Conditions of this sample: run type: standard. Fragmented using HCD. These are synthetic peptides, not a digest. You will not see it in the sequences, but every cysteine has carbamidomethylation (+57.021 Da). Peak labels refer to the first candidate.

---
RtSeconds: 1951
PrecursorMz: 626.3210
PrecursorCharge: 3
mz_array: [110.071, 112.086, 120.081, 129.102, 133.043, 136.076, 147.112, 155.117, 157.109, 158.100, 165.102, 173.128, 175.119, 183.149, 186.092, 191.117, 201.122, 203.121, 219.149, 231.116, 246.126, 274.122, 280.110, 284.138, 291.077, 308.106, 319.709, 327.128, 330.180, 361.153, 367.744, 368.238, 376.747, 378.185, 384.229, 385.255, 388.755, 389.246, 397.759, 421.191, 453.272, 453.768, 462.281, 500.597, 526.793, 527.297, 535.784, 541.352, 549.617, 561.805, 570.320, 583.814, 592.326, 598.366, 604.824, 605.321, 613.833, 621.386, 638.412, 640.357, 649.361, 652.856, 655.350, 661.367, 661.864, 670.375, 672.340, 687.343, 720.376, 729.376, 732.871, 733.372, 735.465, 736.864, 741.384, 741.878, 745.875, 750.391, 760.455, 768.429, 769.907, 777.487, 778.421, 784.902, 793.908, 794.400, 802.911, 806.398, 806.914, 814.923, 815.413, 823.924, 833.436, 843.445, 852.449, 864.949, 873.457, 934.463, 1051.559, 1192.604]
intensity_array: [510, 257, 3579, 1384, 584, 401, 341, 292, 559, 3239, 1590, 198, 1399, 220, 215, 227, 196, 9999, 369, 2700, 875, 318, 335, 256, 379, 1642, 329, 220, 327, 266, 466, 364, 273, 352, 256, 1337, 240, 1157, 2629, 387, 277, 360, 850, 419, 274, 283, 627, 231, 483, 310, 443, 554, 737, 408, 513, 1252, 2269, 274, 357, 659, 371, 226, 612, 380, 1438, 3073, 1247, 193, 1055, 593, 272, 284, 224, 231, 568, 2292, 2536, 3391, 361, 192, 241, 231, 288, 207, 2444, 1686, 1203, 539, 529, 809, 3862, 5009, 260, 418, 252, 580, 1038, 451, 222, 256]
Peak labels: [(175.119, "y1"), (385.255, "y3"), (541.352, "y4"), (397.759, "y6++"), (462.281, "y7++"), (570.320, "y9++"), (613.833, "y10++"), (670.375, "y11++"), (750.391, "y12++"), (500.597, "y12+++"), (823.924, "y13++"), (549.617, "y13+++"), (873.457, "y14++"), (231.116, "b2"), (378.185, "b3"), (157.109, "y1-H2O"), (777.487, "y6-NH3"), (389.246, "y6-NH3++"), (453.272, "y7-H2O++"), (453.768, "y7-NH3++"), (561.805, "y9-NH3++"), (604.824, "y10-H2O++"), (605.321, "y10-NH3++"), (661.367, "y11-H2O++"), (661.864, "y11-NH3++"), (741.384, "y12-H2O++"), (741.878, "y12-NH3++"), (814.923, "y13-H2O++"), (815.413, "y13-NH3++"), (864.949, "y14-NH3++"), (203.121, "a2"), (173.128, "LS-CO internal"), (201.122, "LS internal"), (246.126, "CL-CO internal"), (274.122, "CL internal"), (280.110, "FC-CO internal"), (308.106, "FC internal"), (361.153, "CLS internal"), (421.191, "FCL internal"), (112.086, "R-NH3 immonium"), (120.081, "F immonium"), (133.043, "C(cam) immonium")]
Leading candidate: MVFCLSSEEPRRPLR
Posterior probability: 0.98
Monoisotopic mass: 1875.9448 Da | Observed mass: 1875.941 Da